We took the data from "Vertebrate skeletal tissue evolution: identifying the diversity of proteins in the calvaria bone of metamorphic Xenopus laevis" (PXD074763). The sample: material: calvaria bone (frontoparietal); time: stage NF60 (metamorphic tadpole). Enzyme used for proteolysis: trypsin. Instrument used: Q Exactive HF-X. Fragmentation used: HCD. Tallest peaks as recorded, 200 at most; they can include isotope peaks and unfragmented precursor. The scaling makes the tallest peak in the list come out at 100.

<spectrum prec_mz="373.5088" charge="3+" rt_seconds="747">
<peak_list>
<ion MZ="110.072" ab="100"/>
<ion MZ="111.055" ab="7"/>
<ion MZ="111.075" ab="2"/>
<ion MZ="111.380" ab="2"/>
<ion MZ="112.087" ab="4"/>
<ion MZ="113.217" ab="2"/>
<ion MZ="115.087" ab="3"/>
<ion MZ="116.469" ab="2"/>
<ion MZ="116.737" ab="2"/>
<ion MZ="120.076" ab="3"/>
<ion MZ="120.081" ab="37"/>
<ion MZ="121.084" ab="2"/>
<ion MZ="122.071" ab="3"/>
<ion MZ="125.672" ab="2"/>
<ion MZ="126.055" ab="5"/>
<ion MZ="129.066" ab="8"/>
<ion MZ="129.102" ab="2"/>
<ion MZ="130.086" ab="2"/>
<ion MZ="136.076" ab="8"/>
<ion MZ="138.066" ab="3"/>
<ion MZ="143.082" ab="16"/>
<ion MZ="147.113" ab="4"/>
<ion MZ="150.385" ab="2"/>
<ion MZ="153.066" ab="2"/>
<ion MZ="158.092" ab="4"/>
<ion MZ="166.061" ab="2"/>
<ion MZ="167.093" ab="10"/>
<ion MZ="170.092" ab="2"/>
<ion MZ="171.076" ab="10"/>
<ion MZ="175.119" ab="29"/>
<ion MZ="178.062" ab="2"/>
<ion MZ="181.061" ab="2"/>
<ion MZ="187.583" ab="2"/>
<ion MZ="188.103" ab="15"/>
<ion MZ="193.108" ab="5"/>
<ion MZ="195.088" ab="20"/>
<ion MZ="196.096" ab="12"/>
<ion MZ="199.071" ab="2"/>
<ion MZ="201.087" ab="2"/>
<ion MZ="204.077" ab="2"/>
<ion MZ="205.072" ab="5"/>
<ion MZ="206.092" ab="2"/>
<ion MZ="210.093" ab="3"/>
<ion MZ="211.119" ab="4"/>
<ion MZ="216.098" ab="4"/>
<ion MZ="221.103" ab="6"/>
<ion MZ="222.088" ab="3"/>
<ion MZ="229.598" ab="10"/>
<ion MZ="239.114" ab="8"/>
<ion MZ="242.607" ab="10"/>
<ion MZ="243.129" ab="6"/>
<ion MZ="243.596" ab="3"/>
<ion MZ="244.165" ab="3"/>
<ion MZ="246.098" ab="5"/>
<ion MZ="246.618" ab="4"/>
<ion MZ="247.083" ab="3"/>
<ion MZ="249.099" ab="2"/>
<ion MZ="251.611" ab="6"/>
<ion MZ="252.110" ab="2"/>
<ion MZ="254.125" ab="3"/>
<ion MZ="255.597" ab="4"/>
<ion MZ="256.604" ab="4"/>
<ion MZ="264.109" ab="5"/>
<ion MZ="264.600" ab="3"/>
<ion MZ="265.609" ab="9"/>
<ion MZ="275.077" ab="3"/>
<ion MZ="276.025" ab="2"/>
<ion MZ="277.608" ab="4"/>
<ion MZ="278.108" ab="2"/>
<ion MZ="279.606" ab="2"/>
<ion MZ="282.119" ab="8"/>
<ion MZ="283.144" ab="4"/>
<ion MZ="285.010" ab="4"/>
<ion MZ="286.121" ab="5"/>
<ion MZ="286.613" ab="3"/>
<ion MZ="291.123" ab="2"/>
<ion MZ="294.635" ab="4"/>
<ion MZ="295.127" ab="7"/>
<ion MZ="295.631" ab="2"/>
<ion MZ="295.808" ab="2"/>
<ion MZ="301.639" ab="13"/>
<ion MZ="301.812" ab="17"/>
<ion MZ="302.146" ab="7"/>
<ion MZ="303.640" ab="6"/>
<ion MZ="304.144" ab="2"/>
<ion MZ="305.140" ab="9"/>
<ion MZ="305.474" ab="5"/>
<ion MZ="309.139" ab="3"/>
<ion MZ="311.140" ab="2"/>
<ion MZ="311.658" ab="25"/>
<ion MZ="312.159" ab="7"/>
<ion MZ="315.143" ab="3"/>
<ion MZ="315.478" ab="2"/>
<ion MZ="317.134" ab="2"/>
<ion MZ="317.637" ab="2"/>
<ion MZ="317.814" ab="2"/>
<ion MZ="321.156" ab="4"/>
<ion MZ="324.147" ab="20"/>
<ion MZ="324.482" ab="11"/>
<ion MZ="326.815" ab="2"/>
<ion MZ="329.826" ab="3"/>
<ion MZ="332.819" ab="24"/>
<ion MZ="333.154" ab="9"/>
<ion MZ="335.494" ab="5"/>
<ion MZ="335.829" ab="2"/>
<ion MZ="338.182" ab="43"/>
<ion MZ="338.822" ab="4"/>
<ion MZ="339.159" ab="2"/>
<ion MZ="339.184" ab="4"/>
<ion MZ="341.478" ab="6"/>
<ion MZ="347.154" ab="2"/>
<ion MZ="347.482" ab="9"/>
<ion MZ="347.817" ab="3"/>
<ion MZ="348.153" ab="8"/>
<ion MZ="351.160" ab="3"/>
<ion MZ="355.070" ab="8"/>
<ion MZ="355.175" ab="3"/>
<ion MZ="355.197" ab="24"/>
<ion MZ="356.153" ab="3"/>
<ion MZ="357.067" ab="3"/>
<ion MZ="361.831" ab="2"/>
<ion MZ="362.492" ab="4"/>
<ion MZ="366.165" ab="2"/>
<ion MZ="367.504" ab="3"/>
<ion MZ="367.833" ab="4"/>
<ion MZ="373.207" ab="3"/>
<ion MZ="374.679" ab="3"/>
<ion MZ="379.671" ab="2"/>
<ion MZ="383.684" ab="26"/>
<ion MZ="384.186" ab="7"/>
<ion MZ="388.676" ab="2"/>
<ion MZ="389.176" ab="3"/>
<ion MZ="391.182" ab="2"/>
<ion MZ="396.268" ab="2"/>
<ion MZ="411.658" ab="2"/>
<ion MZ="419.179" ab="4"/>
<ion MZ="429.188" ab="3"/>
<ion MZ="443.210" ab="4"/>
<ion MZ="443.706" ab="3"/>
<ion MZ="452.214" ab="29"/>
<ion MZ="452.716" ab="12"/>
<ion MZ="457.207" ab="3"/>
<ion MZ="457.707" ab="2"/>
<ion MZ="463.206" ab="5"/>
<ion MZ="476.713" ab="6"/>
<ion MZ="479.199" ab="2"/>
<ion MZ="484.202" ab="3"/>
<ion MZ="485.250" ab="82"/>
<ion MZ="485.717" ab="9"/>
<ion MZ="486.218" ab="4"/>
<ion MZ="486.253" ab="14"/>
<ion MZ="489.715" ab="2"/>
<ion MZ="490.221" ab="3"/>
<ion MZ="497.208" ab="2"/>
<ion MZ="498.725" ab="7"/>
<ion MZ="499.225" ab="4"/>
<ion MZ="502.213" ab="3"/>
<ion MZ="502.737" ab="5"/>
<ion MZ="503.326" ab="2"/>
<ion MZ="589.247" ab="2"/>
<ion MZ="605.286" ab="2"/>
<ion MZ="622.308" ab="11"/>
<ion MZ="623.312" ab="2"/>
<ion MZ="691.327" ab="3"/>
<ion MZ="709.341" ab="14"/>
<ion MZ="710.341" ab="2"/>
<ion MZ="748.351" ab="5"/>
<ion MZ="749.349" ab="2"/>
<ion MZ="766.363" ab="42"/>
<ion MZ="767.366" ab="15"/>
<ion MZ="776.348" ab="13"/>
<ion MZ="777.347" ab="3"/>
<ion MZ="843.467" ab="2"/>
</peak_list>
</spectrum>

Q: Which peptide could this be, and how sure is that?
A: NTHGSHFYR (confident, 99%)

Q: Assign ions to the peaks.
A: 175.12: y1, 338.18: y2, 485.25: y3, 243.13: y3++, 622.31: y4, 311.66: y4++, 709.34: y5, 355.18: y5++, 766.36: y6, 383.68: y6++, 452.21: y7++, 301.81: y7+++, 502.74: y8++, 335.49: y8+++, 216.10: b2, 497.21: b5, 317.64: b6++, 158.09: y1-NH3, 321.16: y2-NH3, 605.29: y4-NH3, 691.33: y5-H2O, 748.35: y6-H2O, 443.21: y7-H2O++, 199.07: b2-NH3, 479.20: b5-H2O, 188.10: a2, 367.50: parent-H2O+++, 367.83: parent-NH3+++, 167.09: internal HG-CO, 195.09: internal HG, 211.12: internal TH-CO, 221.10: internal TH-H2O, 239.11: internal TH, 264.11: internal HGS-H2O, 282.12: internal HGS, 283.14: internal FY-CO, 311.14: internal FY, 419.18: internal HGSH, 429.19: internal GSHF, 110.07: immonium H, 112.09: immonium R-NH3, 120.08: immonium F, 136.08: immonium Y, 111.08: immonium H iso1, 121.08: immonium F iso1, 302.15: y7+++ iso1, 312.16: y4++ iso1, 335.83: y8+++ iso1, 339.18: y2 iso1, 384.19: y6++ iso1, 452.72: y7++ iso1, 486.25: y3 iso1, 623.31: y4 iso1, 710.34: y5 iso1, 749.35: y6-H2O iso1, 767.37: y6 iso1